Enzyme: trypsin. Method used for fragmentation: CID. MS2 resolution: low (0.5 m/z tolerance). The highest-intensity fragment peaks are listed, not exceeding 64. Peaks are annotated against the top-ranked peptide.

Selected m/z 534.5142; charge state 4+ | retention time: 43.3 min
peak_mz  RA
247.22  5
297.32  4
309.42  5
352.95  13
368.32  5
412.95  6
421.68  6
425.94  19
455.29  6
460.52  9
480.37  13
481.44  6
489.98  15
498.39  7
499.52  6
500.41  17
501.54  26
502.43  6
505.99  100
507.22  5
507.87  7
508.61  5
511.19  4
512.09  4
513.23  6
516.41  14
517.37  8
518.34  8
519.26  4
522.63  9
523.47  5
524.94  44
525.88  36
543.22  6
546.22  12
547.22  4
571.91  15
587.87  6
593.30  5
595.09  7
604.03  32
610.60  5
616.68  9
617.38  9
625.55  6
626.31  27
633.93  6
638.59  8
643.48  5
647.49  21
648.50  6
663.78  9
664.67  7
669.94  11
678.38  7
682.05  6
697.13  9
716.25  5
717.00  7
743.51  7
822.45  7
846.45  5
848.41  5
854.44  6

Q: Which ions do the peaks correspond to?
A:
b17(3+)	626.31
y12(2+)	647.49
b4	500.41
b16(3+)	571.91
y6(2+)	352.95
y4	480.37
y15(3+)	546.22
b18(3+)	663.78
y13(2+)	697.13
y5	617.38
b6	743.51

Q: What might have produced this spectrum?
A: DIRDDKVGNTSTESHGYLK - 0.99

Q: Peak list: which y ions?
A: y4, y5, y6, y12, y13 and y15.

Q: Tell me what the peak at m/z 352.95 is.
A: For m/z 352.95, the assignment is y6(2+): the last 6 residues (SHGYLK), charge 2+.